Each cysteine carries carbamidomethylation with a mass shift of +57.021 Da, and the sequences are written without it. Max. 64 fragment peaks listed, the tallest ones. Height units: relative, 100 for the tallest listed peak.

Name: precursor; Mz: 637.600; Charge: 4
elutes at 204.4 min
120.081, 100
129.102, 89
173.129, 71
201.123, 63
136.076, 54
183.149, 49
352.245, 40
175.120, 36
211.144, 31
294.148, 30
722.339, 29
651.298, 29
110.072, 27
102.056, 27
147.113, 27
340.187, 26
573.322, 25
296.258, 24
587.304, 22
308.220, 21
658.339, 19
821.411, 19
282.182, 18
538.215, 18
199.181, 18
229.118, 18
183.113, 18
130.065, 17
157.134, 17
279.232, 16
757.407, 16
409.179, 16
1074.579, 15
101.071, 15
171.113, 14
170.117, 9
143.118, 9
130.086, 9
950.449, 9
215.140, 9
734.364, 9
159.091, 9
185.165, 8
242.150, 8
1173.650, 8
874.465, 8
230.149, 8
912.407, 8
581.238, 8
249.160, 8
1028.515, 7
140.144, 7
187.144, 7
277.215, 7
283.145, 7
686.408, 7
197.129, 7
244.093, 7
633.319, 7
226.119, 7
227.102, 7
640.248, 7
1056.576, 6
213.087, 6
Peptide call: ISVIQKEEFVLTPIEVAIEDM(+15.99)K
Confidence: 0.90
Calculated monoisotopic mass: 2546.3553 Da
Bond coverage: 11 of 21
Protein: Dedicator of cytokinesis protein 8 (DOCK8, Q8NF50)
Residues: 1932-1953
Taxon: Homo sapiens
Measured neutral mass: 2546.371 Da
Interpreted peaks:
120.081, 100 [imm F]
129.102, 89 [y1-H2O]
173.129, 71 [a2]
201.123, 63 [b2]
136.076, 54 [unassigned]
183.149, 49 [unassigned]
352.245, 40 [unassigned]
175.120, 36 [unassigned]
211.144, 31 [unassigned]
294.148, 30 [y2]
722.339, 29 [y6]
651.298, 29 [y5]
110.072, 27 [unassigned]
102.056, 27 [imm E]
147.113, 27 [y1]
340.187, 26 [internal-PIE]
573.322, 25 [unassigned]
296.258, 24 [unassigned]
587.304, 22 [y5-CH4SO]
308.220, 21 [unassigned]
658.339, 19 [y6-CH4SO]
821.411, 19 [y7]
282.182, 18 [b3-H2O]
538.215, 18 [y4]
199.181, 18 [unassigned]
229.118, 18 [unassigned]
183.113, 18 [b2-H2O]
130.065, 17 [unassigned]
157.134, 17 [unassigned]
279.232, 16 [unassigned]
757.407, 16 [y7-CH4SO]
409.179, 16 [y3]
1074.579, 15 [b9]
101.071, 15 [imm Q]
171.113, 14 [unassigned]
170.117, 9 [unassigned]
143.118, 9 [unassigned]
130.086, 9 [y1-NH3]
950.449, 9 [y8]
215.140, 9 [unassigned]
734.364, 9 [unassigned]
159.091, 9 [unassigned]
185.165, 8 [unassigned]
242.150, 8 [unassigned]
1173.650, 8 [b10]
874.465, 8 [unassigned]
230.149, 8 [y2-CH4SO]
912.407, 8 [unassigned]
581.238, 8 [unassigned]
249.160, 8 [unassigned]
1028.515, 7 [unassigned]
140.144, 7 [unassigned]
187.144, 7 [unassigned]
277.215, 7 [unassigned]
283.145, 7 [unassigned]
686.408, 7 [unassigned]
197.129, 7 [unassigned]
244.093, 7 [unassigned]
633.319, 7 [unassigned]
226.119, 7 [unassigned]
227.102, 7 [unassigned]
640.248, 7 [unassigned]
1056.576, 6 [b9-H2O]
213.087, 6 [unassigned]

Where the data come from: Species of origin: Homo sapiens. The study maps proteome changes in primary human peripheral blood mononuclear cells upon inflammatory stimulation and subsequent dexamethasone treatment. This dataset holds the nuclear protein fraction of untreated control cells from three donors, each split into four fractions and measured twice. Experimental condition: material: peripheral blood mononuclear cells; treatment: untreated control; extract: nuclear proteins; method: Q Exactive LC-MS/MS. enzyme=trypsin. These are HCD spectra.